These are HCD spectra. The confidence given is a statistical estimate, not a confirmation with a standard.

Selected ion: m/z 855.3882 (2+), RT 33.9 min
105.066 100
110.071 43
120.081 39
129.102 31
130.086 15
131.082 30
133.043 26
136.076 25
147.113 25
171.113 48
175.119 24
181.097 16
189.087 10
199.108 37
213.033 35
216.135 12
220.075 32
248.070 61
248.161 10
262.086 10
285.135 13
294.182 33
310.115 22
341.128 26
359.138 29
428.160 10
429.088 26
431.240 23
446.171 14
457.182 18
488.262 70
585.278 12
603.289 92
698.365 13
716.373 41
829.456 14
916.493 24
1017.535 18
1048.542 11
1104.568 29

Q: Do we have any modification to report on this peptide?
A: Yes, as follows: carbamidomethylation on C2, carbamidomethylation on C5 and deamidation on N11.

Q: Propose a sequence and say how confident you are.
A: SC[Carbamidomethyl]PTC[Carbamidomethyl]STSLLN[Deamidated]GHFK (prob. 99%)

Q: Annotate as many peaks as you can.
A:
mz,ion
110.071,Imm-H
120.081,Imm-F
129.102,y1-H2O
130.086,y1-NH3
133.043,Imm-C(cam)
147.113,y1
171.113,internal PT-CO
181.097,internal PT-H2O
189.087,internal ST
199.108,internal PT
220.075,a2
248.070,b2
262.086,internal TC[Carbamidomethyl]
285.135,internal HF
294.182,y2
310.115,internal N[Deamidated]GH
341.128,internal C[Carbamidomethyl]PT-H2O
359.138,internal C[Carbamidomethyl]PT
428.160,b4-H2O
431.240,y3
446.171,b4
457.182,internal N[Deamidated]GHF
488.262,y4
603.289,y5
716.373,y6
829.456,y7
916.493,y8
1017.535,y9
1104.568,y10